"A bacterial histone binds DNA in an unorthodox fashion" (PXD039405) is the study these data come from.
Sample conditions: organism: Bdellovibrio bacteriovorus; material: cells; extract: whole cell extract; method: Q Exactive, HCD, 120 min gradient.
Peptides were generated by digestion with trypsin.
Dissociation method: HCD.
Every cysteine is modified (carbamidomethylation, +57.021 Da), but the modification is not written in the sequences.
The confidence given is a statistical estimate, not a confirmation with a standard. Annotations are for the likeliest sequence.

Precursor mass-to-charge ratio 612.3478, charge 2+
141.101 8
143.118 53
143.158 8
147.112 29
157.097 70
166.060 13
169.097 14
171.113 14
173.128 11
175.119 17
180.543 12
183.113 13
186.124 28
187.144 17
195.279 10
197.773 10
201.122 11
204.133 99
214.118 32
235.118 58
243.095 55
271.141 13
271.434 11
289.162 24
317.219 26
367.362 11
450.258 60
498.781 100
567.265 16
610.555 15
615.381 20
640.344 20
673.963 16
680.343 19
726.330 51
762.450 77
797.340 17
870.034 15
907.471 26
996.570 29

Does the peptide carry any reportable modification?
None to report.

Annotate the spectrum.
{"498.781": "y9²⁺", "204.133": "y2", "762.450": "y7", "157.097": "b2", "450.258": "y8²⁺", "235.118": "internal-PH", "143.118": "internal-VA-CO", "147.112": "y1", "996.570": "y9", "186.124": "y2-H2O", "907.471": "b9", "317.219": "y3", "615.381": "y6", "567.265": "internal-PHFGQ", "169.097": "internal-AP", "171.113": "internal-VA", "141.101": "internal-AP-CO"}

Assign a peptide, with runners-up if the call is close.
GVAPHFGQLLGK
Probability: 99%

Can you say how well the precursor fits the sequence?
The expected m/z is 612.3484, making the error -1.0 ppm.